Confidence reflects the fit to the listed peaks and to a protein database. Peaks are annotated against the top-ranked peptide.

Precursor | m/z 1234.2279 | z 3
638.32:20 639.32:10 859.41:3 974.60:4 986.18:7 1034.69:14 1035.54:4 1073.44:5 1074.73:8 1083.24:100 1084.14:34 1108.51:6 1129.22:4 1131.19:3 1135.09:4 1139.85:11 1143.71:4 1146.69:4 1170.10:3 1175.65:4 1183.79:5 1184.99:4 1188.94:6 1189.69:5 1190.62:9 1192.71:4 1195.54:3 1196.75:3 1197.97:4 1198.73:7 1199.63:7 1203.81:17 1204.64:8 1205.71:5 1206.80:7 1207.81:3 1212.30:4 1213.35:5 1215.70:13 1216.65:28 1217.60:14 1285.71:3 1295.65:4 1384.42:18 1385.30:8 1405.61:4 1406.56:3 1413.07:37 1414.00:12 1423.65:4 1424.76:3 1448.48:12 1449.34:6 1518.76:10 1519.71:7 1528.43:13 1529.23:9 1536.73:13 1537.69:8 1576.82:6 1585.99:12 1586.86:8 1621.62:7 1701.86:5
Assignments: 1108.51: y10; 986.18: y18²⁺; 1034.69: y19²⁺; 1083.24: y20²⁺; 1139.85: y21²⁺; 1203.81: y23²⁺; 1384.42: y26²⁺; 1413.07: y27²⁺; 1448.48: y28²⁺; 1528.43: y29²⁺; 1585.99: y30²⁺; 1295.65: b12; 1423.65: b14; 1536.73: b15; 859.41: b8-H2O; 1405.61: b14-H2O; 1518.76: b15-H2O; 1406.56: b14-H2O 13C; 1424.76: b14 13C; 1519.71: b15-H2O 13C; 1537.69: b15 13C
Best candidate: ISVC[+57.0215]ADC[+57.0215]AGPTYGALPPPPKPC[+57.0215]PADC[+57.0215]SGNGVC[+57.0215]NLK
Certainty: 0.90
Mods: carbamidomethylation on C4, carbamidomethylation on C7, carbamidomethylation on C22, carbamidomethylation on C26 and carbamidomethylation on C32
Precursor mass error: +0.2 ppm
Cleavages seen: 11 of 34
From protein: Alpha-2-macroglobulin domain-containing protein (CHLRE_16g677205v5, A0A2K3CVV5)
Protein positions: 2271-2305
Measured neutral mass: 3699.662 Da
Order not fixed by the main ion series: I1-A5, P10-Y12, G13-A14, P18-D25, C26-K35

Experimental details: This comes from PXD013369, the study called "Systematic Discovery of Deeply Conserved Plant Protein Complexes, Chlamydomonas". Source organism: Chlamydomonas reinhardtii. Sample conditions: run type: fraction series; material: whole cells; fraction: 50. The proteins had been digested by trypsin. Fragmentation was carried out by CID. Fragments were measured at unit resolution, so match them within 0.5 m/z.